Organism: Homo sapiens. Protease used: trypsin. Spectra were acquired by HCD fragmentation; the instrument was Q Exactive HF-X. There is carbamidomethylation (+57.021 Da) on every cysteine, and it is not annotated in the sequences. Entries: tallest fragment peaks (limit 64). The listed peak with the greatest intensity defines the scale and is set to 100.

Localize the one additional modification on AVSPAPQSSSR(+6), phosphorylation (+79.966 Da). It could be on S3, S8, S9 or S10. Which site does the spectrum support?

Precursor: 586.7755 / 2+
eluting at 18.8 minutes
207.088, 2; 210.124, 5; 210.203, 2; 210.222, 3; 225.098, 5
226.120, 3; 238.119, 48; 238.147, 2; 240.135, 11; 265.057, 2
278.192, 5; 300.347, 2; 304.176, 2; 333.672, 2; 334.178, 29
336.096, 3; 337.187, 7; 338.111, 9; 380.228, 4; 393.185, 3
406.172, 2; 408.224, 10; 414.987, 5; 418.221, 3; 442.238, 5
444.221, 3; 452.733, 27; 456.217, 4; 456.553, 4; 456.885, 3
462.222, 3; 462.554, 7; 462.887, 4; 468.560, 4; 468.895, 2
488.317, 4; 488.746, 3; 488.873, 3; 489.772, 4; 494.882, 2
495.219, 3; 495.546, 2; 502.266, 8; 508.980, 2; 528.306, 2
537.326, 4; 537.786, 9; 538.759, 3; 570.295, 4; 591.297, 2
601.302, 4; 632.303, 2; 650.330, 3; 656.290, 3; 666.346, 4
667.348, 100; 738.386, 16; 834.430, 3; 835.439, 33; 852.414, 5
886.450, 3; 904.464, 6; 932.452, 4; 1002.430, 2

The modification lies on S3, hence AVS(ph)PAPQSSSR(+6). ion(s): y(6)++ at 334.178, y(6) at 667.348 and y(8) at 835.439 | fits: S3 | does not fit: S8. The observation of y(6)++ at 334.178, y(6) at 667.348 and y(8) at 835.439 is consistent with S3 and inconsistent with S9. Placement on S3 fits y(6)++ at 334.178, y(6) at 667.348 and y(8) at 835.439; placement on S10 does not.

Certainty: secure
Peak labels: int PQ 226.120, b(3)-H3PO4 240.135, int S(ph)P 265.057, y(6)++ 334.178, int S(ph)PA 336.096, b(4)-H3PO4 337.187, b(3) 338.111, b(5)-H3PO4 408.224, y(8)++ 418.221, y(4) 442.238, y(9)-H3PO4++ 452.733, y(10)-H3PO4++ 502.266, precursor-H3PO4++ 537.786, y(5) 570.295, y(6) 667.348, y(7) 738.386, y(8) 835.439, y(9)-H3PO4 904.464, y(9) 1002.430